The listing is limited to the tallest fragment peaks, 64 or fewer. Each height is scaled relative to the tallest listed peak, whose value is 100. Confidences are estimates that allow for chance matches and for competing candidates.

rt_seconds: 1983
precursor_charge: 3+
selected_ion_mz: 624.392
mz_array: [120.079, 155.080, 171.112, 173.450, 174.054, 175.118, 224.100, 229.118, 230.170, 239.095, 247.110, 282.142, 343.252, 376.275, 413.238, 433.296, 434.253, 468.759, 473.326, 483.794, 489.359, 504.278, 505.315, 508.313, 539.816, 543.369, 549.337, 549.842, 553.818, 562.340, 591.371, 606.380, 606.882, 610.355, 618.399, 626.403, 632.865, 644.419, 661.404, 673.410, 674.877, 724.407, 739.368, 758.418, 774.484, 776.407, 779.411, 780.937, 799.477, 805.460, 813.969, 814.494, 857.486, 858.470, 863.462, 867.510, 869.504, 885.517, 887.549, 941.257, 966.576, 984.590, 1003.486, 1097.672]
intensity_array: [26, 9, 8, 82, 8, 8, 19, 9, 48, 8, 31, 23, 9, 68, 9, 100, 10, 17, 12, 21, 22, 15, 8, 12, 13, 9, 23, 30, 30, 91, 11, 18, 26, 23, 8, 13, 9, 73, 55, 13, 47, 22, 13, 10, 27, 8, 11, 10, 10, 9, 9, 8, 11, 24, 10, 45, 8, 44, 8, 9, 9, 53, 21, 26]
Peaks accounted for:
- y1+ +K(tmt), 376.275
- y2+ +G, 433.296
- y3+ +E, 562.340
- y4+ +V, 661.404
- y5+ +L, 774.484
- b1+ +(tmt)-L, 343.252
- b3+ +SL, 543.369
- b4+ +T, 644.419
- b7+ +PGS, 885.517
- b8+ +V, 984.590
- b9+ +L, 1097.672
- b4-H2O+, 626.403
- b7-H2O+, 867.510
- b8-H2O+, 966.576
- int(PG), 155.080
- int(VE), 229.118
- whole tag, 230.170
Call: (tmt)-LSLTPGSVLLVEGK(tmt) (very high)
PTMs: a TMT 6/10/11-plex tag on the N-terminus and a TMT 6/10/11-plex tag on K14
Share of listed intensity explained: 46%
Precursor neutral mass: 1870.154 Da

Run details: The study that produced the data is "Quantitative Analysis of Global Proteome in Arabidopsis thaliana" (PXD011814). The sample comes from Arabidopsis thaliana. Experimental condition: material: seedling. Protein digestion was performed with trypsin. Data were collected with HCD fragmentation on Q Exactive.